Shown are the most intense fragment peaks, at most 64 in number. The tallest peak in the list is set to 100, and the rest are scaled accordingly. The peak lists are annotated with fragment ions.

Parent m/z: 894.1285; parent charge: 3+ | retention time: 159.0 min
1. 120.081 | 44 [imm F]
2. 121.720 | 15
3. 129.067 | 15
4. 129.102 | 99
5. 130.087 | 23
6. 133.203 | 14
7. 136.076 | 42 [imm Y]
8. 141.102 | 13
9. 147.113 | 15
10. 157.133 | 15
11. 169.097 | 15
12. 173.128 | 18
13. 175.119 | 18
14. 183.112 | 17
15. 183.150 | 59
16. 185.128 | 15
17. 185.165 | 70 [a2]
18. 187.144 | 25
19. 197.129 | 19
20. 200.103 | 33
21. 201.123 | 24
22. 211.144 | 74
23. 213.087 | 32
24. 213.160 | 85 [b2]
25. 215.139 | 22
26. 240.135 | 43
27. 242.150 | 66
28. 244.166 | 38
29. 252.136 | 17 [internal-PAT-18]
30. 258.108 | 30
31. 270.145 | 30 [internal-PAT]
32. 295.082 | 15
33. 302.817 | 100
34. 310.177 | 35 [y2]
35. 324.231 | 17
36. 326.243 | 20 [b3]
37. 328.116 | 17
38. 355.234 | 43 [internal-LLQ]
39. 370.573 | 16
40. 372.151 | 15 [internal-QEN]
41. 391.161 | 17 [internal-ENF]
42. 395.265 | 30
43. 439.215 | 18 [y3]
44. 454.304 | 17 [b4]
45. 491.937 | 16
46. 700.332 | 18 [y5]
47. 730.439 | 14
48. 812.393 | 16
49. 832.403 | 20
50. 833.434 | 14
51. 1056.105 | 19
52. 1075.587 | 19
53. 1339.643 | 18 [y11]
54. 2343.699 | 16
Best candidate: VLLQLSLTETQDPATIQENFEKY 90%
Modified residues: none
Formula: C120H190N28O41
Mass error: -0.2 ppm
Backbone bonds with an ion: 7 of 22
From protein: asparaginase (ansB, B4EVA1)
Location: 323-345
Protein's organism: Proteus mirabilis
Precursor neutral mass: 2679.364 Da

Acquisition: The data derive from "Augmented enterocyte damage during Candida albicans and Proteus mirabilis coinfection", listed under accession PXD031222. The study covers Candida albicans and Proteus mirabilis HI4320. Proteolysis: trypsin. The instrument used was Q Exactive HF.